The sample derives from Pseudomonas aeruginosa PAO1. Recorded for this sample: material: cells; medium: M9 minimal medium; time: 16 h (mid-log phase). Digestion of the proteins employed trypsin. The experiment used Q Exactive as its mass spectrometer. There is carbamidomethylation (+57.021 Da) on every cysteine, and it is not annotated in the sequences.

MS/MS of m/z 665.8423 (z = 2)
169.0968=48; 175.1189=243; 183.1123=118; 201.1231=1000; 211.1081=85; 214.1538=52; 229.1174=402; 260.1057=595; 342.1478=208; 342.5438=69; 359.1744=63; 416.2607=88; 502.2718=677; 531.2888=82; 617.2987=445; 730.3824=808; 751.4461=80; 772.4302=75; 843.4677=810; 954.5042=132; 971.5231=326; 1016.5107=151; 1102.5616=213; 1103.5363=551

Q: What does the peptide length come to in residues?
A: 12 amino acid residues.

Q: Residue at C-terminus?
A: R, arginine.

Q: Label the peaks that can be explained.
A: y1 at 175.1189, y5 at 502.2718, y6 at 617.2987, y7 at 730.3824, y8 at 843.4677, y9 at 971.5231, y10 at 1102.5616, b2 at 229.1174, y9-NH3 at 954.5042, b2-H2O at 211.1081, b3-H2O at 342.1478, a2 at 201.1231, MQ internal at 260.1057, VMQ internal at 359.1744

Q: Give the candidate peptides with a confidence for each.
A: EVMQIIDAQGAR (firm)
Likely also present: DLSDEQIDQLR, charge 2, m/z 666.32; its peaks: y3 at 416.2607, y4 at 531.2888, y6 at 772.4302, y9 at 1103.5363